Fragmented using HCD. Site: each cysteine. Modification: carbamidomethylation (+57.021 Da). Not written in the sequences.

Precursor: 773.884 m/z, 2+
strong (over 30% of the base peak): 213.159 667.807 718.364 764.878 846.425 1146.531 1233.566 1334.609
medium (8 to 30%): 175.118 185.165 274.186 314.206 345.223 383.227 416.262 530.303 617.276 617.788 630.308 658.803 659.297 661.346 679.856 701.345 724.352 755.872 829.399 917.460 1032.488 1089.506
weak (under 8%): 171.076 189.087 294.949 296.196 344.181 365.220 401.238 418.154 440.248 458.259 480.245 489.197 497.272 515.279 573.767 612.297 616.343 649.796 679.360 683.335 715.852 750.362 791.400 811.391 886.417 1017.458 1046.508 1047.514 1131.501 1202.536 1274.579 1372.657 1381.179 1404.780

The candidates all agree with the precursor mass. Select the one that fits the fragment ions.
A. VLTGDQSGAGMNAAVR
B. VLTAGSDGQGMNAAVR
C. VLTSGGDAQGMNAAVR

C fits best. b and y ions that find a matching peak: 22 for A, 22 for B and 31 for C.

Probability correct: 0.99
Peak annotations:
175.118 → y1 +R
274.186 → y2 +V
345.223 → y3 +A
416.262 → y4 +A
530.303 → y5 +N
661.346 → y6 +M
718.364 → y7 +G
846.425 → y8 +Q
917.460 → y9 +A
1032.488 → y10 +D
1089.506 → y11 +G
1146.531 → y12 +G
573.767 → y12++
1233.566 → y13 +S
617.276 → y13++
1334.609 → y14 +T
667.807 → y14++
724.352 → y15++ +L
213.159 → b2 +VL
314.206 → b3 +T
401.238 → b4 +S
458.259 → b5 +G
515.279 → b6 +G
630.308 → b7 +D
701.345 → b8 +A
829.399 → b9 +Q
886.417 → b10 +G
1017.458 → b11 +M
1131.501 → b12 +N
1202.536 → b13 +A
1372.657 → b15 +AV
658.803 → y14-H2O++
659.297 → y14-NH3++
296.196 → b3-H2O
383.227 → b4-H2O
440.248 → b5-H2O
497.272 → b6-H2O
612.297 → b7-H2O
683.335 → b8-H2O
811.391 → b9-H2O
185.165 → a2
764.878 → prec-H2O++
171.076 → TS-H2O internal
189.087 → TS internal